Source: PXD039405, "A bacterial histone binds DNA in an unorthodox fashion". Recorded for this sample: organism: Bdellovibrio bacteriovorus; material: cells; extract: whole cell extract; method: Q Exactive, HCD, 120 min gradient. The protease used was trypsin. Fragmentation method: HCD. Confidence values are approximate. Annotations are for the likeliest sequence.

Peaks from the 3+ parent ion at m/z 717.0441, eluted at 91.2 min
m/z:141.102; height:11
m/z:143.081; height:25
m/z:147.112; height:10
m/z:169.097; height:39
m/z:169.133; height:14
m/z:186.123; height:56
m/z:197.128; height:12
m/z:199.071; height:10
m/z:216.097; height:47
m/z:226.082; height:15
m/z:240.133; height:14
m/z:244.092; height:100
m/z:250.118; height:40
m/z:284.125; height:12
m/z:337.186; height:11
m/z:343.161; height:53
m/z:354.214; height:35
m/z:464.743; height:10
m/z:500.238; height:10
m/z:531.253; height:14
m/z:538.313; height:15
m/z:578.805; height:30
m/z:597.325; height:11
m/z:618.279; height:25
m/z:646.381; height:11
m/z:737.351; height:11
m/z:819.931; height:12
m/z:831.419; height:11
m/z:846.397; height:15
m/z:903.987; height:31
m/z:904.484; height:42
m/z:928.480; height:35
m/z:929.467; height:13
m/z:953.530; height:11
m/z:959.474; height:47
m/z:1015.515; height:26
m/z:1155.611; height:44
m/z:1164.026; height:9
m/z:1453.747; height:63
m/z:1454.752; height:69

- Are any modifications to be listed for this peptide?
  Yes, it bears carbamidomethylation on K6.

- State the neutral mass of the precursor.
  The neutral mass is 2148.110 Da, from (m/z − 1.00728) × 3.

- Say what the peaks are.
  147.112: y1 | 597.325: y5 | 831.419: y7 | 928.480: y8 | 464.743: y8 2+ | 1015.515: y9 | 1453.747: y13 | 819.931: y14 2+ | 903.987: y16 2+ | 953.530: y17 2+ | 244.092: b2 | 343.161: b3 | 226.082: b2-H2O | 216.097: a2 | 141.102: PA-CO internal | 169.097: PA internal | 169.133: VP-CO internal | 197.128: VP internal | 354.214: PAK[Carbamidomethyl] internal | 904.484: y16 2+ isotope | 1454.752: y13 isotope

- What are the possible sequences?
  1. NEVPAK[Carbamidomethyl]PELVSPAYYTSVK 85%
2. none of these 15%

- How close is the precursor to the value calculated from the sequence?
  Against the calculated m/z of 717.0440, the error is +0.1 ppm.

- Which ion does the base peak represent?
  m/z 244.092, ion b2, the first 2 residues (NE), charge 1+.